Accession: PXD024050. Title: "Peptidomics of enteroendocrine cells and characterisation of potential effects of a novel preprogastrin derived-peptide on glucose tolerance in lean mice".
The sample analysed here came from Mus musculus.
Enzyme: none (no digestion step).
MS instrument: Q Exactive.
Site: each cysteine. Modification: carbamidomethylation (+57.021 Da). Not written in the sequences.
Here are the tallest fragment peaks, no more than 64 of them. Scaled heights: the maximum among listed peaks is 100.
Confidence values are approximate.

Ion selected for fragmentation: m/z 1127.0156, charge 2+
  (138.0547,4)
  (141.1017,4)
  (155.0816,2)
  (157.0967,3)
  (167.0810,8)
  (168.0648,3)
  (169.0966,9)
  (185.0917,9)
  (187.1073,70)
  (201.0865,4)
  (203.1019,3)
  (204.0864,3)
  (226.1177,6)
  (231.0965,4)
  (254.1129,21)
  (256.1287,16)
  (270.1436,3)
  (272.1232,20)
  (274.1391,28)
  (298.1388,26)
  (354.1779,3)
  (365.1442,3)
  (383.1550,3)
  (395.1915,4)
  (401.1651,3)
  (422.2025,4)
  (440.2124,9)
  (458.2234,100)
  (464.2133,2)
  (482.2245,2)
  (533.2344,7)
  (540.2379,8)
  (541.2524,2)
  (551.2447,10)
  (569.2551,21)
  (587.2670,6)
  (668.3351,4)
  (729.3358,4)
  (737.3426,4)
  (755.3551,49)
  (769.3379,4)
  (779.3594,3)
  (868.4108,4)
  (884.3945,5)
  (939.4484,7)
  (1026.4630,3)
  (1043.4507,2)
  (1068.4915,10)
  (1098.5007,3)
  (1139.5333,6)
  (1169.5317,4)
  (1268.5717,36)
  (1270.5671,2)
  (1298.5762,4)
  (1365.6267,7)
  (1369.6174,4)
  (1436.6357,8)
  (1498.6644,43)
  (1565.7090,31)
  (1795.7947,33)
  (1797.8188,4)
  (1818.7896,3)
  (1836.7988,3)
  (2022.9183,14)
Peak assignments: 155.08 = int(PG), 157.10 = int(PS-28), 167.08 = int(PS-18), 169.10 = y2-18, 185.09 = int(PS), 187.11 = y2, 201.09 = int(EA), 203.10 = a2, 226.12 = int(PGA), 231.10 = b2, 254.11 = int(EAA-18), 256.13 = y3-18, 272.12 = int(EAA), 274.14 = y3, 298.14 = int(AEP), 354.18 = int(PGAGA), 395.19 = int(PAEP), 401.17 = int(EAAE), 440.21 = y5-18, 458.22 = y5, 482.22 = int(PAEPS), 569.26 = y6-18, 587.27 = y6, 737.34 = y8-18, 755.36 = y8, 884.39 = y9, 1098.50 = b12, 1169.53 = b13, 1298.58 = b14, 1369.62 = b15, 1498.66 = b16, 1795.79 = b19, 1797.82 = y19, 2022.92 = y22
First choice: TEPGAGAADKEAAEAEPAEPSSPA
How sure: strong, 90%
Chemical formula: C93H145N25O40 | Calculated monoisotopic mass: 2252.0081 Da | Share of listed intensity explained: 74% | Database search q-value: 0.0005 | From protein: Myristoylated alanine-rich C-kinase substrate (Marcks, P26645) | Measured neutral mass: 2252.017 Da